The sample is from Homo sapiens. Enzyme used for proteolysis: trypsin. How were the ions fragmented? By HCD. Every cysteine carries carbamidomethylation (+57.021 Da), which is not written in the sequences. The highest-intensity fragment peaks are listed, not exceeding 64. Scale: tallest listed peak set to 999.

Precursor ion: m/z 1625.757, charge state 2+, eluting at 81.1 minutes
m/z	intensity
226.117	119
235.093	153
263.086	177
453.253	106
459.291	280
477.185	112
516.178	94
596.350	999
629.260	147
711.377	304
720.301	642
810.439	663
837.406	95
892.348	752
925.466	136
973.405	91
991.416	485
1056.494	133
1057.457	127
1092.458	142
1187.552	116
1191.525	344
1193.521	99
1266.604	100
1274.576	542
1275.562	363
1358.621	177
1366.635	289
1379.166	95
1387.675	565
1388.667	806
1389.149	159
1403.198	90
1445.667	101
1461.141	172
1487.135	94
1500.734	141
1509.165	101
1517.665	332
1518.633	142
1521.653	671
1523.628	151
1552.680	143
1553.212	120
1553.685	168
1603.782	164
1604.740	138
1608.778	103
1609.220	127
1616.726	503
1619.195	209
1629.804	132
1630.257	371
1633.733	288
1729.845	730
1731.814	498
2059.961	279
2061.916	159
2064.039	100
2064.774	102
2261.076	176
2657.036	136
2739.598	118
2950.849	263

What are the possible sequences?
MMVDKDGDVTVTNDGATILSMMDVDHQIAK 0.99

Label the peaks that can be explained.
y5 at 596.350 | y12+i at 1388.667 | b8 at 892.348 | y16 at 1729.845 | b14 at 1521.653 | y7 at 810.439 | b6 at 720.301 | y12 at 1387.675 | y11 at 1274.576 | precursor-H2O^2 at 1616.726 | b9 at 991.416 | b12-NH3 at 1275.562 | b11 at 1191.525 | y6 at 711.377 | y4 at 459.291 | y19 at 2059.961 | b2 at 263.086 | a2 at 235.093 | b29^2 at 1552.680 | b10 at 1092.458 | y13 at 1500.734 | y8 at 925.466 | y9 at 1056.494 | y10 at 1187.552 | b4 at 477.185 | y26-NH3^2 at 1379.166 | b9-H2O at 973.405